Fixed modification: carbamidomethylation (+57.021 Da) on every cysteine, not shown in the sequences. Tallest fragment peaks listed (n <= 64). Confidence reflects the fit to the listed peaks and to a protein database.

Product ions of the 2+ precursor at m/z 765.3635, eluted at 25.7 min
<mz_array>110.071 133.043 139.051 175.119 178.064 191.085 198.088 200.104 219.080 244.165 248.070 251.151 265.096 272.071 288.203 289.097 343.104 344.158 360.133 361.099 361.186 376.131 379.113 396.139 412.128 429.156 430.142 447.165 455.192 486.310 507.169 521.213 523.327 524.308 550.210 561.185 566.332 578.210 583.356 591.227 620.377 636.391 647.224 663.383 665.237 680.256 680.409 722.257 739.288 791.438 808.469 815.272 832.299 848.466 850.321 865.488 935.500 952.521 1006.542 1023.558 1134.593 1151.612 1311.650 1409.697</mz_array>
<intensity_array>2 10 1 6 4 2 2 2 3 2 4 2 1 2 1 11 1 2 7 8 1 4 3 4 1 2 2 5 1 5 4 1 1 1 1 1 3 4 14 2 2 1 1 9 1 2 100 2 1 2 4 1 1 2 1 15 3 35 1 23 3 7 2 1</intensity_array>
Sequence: MSCQASGQPPPTIR
P(correct): 0.99
Other possibilities: none found
Mods: only the fixed ones
Chemical formula: C62H104N20O21S2
Share of listed intensity explained: 86%
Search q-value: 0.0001
Source protein: Roundabout homolog 4 (ROBO4, Q8WZ75)
Position in protein: 51-64
Stretches of unproven order: M1-S2, P10-T12
Assigned peaks:
133.043: C(cam) immonium
175.119: y1
191.085: a2
200.104: internal QA
219.080: b2
248.070: internal SC
288.203: y2
289.097: internal CQ
344.158: internal QASG
360.133: internal CQA
361.099: b3-18
376.131: internal SCQ
379.113: b3
447.165: internal SCQA
507.169: b4
550.210: a5
561.185: b5-17
566.332: y5-17
578.210: b5
583.356: y5
647.224: b6-18
663.383: y6-17
665.237: b6
680.409: y6
722.257: b7
791.438: y7-17
808.469: y7
832.299: b8-18
848.466: y8-17
850.321: b8
865.488: y8
935.500: y9-17
952.521: y9
1006.542: y10-17
1023.558: y10
1134.593: y11-17
1151.612: y11
1311.650: y12

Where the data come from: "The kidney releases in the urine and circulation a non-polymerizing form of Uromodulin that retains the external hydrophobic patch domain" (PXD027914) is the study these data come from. Organism of origin: Homo sapiens. The digesting enzyme was trypsin. The spectra were recorded with HCD fragmentation.